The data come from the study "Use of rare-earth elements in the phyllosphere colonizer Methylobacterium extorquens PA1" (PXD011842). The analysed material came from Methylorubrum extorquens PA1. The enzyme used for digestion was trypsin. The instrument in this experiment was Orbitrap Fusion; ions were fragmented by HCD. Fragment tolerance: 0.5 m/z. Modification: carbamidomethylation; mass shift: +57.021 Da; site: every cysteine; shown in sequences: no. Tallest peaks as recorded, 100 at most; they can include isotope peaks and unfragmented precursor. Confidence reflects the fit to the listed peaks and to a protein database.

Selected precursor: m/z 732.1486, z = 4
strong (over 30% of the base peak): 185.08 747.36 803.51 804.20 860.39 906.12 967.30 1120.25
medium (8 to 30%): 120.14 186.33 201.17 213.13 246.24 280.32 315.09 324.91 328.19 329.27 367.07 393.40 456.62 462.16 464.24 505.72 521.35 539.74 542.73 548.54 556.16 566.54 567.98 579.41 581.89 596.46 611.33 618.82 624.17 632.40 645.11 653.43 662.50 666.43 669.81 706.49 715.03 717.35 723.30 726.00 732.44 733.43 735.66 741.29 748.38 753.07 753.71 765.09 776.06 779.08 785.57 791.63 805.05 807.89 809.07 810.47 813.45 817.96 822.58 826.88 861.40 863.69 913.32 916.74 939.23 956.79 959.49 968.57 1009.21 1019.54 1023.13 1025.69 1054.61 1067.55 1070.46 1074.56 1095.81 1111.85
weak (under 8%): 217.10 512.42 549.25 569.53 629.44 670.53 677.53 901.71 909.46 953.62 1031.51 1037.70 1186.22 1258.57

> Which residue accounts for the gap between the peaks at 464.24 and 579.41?
The interval measures 115.17 and matches aspartate (D), residue mass 115.03.

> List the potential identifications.
VLDLDLPVQTLLTADRQNLEVDAFAR, near certain

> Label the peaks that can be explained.
120.14: F immonium
185.08: a2
213.13: b2
246.24: y2
328.19: b3
393.40: y3
464.24: y4
579.41: y5
747.36: b14^2+
753.07: y13^2+
803.51: y14^2+
860.39: y15^2+
916.74: y16^2+
967.30: y17^2+
1031.51: y18^2+
1120.25: y20-H2O^2+